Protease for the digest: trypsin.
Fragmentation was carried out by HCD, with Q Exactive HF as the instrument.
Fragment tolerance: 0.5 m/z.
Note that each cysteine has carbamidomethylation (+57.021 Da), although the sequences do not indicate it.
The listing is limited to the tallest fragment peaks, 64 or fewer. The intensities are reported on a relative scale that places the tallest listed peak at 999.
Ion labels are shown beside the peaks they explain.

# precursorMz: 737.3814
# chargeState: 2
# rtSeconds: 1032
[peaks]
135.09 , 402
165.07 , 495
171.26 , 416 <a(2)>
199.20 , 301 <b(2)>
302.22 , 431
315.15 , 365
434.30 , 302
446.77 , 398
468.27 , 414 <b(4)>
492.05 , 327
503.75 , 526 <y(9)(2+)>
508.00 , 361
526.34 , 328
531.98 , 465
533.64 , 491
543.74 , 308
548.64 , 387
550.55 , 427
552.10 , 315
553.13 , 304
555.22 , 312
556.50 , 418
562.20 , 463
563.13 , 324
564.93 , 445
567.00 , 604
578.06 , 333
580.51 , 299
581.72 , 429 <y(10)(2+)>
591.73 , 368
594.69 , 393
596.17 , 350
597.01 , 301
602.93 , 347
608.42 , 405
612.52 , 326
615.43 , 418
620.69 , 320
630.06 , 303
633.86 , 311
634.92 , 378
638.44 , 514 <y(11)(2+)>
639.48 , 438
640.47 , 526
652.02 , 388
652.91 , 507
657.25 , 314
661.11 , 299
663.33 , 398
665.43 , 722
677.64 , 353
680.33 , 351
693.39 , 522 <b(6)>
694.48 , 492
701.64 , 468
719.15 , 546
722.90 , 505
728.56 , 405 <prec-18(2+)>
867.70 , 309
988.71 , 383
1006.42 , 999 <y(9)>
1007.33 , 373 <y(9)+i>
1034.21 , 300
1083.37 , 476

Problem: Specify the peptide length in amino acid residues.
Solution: Number of residues: 13.

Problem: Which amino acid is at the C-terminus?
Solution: R, that is, arginine.

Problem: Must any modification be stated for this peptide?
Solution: No, nothing to report.

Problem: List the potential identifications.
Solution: VVLRPQSSCQSGR
Estimated confidence: 99%

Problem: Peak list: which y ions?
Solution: y9, y10 and y11.

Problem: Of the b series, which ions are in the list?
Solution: b2, b4 and b6.

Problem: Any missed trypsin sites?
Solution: Missed cleavages: none.